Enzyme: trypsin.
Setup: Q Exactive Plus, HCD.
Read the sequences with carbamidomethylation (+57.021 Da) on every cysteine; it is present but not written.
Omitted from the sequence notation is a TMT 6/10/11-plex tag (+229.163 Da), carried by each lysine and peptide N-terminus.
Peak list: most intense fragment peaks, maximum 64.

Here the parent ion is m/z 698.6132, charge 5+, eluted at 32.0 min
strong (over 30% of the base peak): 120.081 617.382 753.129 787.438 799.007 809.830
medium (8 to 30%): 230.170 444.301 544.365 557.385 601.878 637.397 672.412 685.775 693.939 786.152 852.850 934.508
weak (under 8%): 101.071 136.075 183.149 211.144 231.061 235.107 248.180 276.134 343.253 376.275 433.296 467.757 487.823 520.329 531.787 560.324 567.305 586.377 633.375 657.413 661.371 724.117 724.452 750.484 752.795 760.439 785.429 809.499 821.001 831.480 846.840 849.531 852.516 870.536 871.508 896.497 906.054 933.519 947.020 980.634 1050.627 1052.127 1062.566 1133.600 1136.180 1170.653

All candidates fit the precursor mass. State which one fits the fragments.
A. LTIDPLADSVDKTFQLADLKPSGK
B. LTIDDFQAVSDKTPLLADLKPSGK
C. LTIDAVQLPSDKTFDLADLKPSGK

B = LTIDDFQAVSDKTPLLADLKPSGK.

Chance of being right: 0.99
Peak annotations:
101.071  imm(Q)
120.081  imm(F)
183.149  internal-PL-CO
211.144  internal-PL
230.170  cleaved tag
231.061  internal-DD
276.134  internal-FQ
343.253  b(1)
376.275  y(1)
433.296  y(2)
444.301  b(2)
487.823  y(5)^2
520.329  y(3)
544.365  y(6)^2
557.385  b(3)
560.324  internal-SDK
586.377  internal-DLK
601.878  y(7)^2
617.382  y(4)
637.397  y(8)^2
657.413  internal-ADLK
661.371  internal-SDKT
672.412  b(4)
685.775  y(13)^3
693.939  y(9)^2
724.117  y(14)^3
724.452  y(14)^3+i
750.484  y(10)^2
753.129  y(15)^3
786.152  y(16)^3
787.438  b(5)
799.007  y(11)^2
809.830  y(17)^3
849.531  y(12)^2
852.516  y(18)^3
852.850  y(18)^3+i
896.497  b(12)^2
934.508  b(6)
947.020  b(13)^2
1062.566  b(7)
1133.600  b(8)